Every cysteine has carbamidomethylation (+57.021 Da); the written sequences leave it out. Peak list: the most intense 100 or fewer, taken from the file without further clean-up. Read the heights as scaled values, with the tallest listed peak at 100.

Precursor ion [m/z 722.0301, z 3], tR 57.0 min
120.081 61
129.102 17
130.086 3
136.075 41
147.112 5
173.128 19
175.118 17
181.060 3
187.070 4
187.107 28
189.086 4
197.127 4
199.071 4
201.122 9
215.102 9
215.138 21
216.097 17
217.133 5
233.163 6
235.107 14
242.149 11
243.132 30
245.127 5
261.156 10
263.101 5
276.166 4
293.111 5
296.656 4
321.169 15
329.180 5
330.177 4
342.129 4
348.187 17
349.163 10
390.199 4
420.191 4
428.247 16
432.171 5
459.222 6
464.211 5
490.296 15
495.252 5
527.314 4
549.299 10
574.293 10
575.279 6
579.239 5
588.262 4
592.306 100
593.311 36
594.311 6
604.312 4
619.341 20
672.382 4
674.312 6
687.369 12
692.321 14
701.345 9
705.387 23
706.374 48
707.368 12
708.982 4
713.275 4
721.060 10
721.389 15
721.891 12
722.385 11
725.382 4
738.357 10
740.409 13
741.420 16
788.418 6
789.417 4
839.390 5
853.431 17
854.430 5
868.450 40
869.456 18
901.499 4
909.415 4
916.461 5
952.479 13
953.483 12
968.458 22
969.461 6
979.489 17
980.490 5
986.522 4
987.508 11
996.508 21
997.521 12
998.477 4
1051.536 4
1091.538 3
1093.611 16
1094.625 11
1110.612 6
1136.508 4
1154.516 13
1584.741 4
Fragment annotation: y1+ +K (147.112); y2+ +N (261.156); y3+ +S (348.187); y4+ +F (495.252); y5+ +P (592.306); y5++ (296.656); y6+ +L (705.387); y7+ +Y (868.450); y8+ +Q (996.508); b2+ +TS (189.086); b4+ +QD (432.171); b5+ +F (579.239); b6+ +L (692.321); b7+ +F (839.390); y1-H2O+ (129.102); y1-NH3+ (130.086); y3-H2O+ (330.177); y5-H2O+ (574.293); y5-NH3+ (575.279); y6-H2O+ (687.369); y8-NH3+ (979.489); b6-H2O+ (674.312); internal-SQ (216.097); internal-PF-CO (217.133); internal-FS (235.107); internal-QL (242.149); internal-PF (245.127); internal-DF (263.101); internal-SQL (329.180); immonium F (120.081); immonium Y (136.075); y5+ isotope (593.311); y5+ 2nd isotope (594.311); y7+ isotope (869.456); y8-NH3+ isotope (980.490)
Shortlist:
#1 TSQDFLFSQLQYLPFSNK with an M+1 precursor (prob. 0.90)
Calculated monoisotopic mass: 2162.0684 Da | Explained intensity: 47% | Order not fixed by the main ion series: T1-S2, Q3-D4, S8-L10

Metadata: Organism of origin: Homo sapiens. Peptides were produced with trypsin as the protease. Fragment ions were generated by HCD.